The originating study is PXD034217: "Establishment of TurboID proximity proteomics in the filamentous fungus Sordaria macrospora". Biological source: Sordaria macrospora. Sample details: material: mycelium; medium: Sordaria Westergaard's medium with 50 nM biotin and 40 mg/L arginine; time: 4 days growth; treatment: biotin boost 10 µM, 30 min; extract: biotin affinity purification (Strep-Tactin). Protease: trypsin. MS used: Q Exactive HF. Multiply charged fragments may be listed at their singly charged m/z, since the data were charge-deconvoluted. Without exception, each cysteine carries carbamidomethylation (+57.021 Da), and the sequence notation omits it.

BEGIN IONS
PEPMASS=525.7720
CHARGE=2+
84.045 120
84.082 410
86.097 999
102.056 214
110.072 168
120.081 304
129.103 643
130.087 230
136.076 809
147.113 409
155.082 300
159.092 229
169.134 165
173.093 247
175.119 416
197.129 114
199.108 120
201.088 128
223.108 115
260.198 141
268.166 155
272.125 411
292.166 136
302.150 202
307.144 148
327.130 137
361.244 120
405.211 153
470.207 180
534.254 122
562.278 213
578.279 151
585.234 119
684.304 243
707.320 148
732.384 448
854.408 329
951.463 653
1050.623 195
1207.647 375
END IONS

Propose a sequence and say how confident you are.
VPGIVDYCK
Confidence: highly likely

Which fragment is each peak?
147.113 y1 | 307.144 y2 | 470.207 y3 | 585.234 y4 | 684.304 y5 | 854.408 y7 | 951.463 y8 | 197.129 b2 | 129.103 y1-H2O | 130.087 y1-NH3 | 169.134 a2 | 155.082 internal-PG | 268.166 internal-PGI | 84.082 imm(K-NH3) | 86.097 imm(L/I) | 136.076 imm(Y)

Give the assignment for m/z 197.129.
The peak at m/z 197.129 belongs to b2, i.e. the first 2 residues (VP), charge 1+.

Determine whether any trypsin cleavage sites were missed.
No.